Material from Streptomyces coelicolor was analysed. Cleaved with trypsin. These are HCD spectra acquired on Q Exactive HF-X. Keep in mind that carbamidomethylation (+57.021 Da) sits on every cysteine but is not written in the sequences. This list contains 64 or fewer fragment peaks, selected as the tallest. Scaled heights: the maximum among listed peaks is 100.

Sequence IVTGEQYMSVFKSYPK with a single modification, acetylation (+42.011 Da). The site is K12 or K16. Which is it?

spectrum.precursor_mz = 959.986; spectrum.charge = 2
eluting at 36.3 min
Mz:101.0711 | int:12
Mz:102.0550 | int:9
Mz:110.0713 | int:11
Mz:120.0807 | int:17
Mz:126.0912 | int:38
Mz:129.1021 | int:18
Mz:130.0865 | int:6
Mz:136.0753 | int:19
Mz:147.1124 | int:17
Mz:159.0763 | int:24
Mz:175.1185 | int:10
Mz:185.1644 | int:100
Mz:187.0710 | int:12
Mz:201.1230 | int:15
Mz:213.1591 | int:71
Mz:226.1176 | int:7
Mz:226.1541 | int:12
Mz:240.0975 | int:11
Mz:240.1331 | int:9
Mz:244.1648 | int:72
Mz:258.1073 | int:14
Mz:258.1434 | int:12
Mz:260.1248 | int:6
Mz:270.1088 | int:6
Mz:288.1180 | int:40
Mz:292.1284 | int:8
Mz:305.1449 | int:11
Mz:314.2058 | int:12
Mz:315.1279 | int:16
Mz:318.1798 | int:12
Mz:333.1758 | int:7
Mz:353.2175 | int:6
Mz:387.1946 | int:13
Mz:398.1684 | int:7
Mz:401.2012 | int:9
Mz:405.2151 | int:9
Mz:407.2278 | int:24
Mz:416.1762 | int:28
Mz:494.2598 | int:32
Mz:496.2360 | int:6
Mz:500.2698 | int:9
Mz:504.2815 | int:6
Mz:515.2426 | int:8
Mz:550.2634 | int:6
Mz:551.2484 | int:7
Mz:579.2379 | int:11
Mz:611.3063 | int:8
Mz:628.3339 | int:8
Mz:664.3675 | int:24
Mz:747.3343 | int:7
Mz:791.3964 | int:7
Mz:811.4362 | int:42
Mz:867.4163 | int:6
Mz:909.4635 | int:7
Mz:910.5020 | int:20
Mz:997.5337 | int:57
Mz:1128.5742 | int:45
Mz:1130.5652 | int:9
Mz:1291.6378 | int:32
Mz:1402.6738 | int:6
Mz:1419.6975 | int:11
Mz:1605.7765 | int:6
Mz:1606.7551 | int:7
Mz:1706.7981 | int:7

Looking at y2 at 244.1648, y3 at 407.2278 and y4 at 494.2598, the match is with K12, not with K16. The peptide is IVTGEQYMSVFK(ac)SYPK; the site is K12.

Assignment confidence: firm
Peak assignments:
ion	m/z
a2	185.1644
y2	244.1648
b2	213.1591
y8	997.5337
y9	1128.5742
y6	811.4362
TGE internal	288.1180
K(ac)-NH3 immonium	126.0912
y4	494.2598
y10	1291.6378
TGEQ internal	416.1762
y5	664.3675
y3	407.2278
TG internal	159.0763
y7	910.5020
Y immonium	136.0753
y1-H2O	129.1021
F immonium	120.0807
y1	147.1124
GEQ internal	315.1279
VT internal	201.1230
EQ internal	258.1073
GE internal	187.0710
b3	314.2058
Q immonium	101.0711
y2-H2O	226.1541
K(ac)S internal	258.1434
FK(ac) internal	318.1798
EQ-H2O internal	240.0975
y11	1419.6975
b5	500.2698
E immonium	102.0550
K(ac)S-H2O internal	240.1331
FK(ac)S internal	405.2151
QY internal	292.1284
b6	628.3339
b6-NH3	611.3063
y14	1706.7981
b7	791.3964
SVFK(ac) internal	504.2815
y11-NH3	1402.6738
y1-NH3	130.0865
b4-H2O	353.2175
TGE-H2O internal	270.1088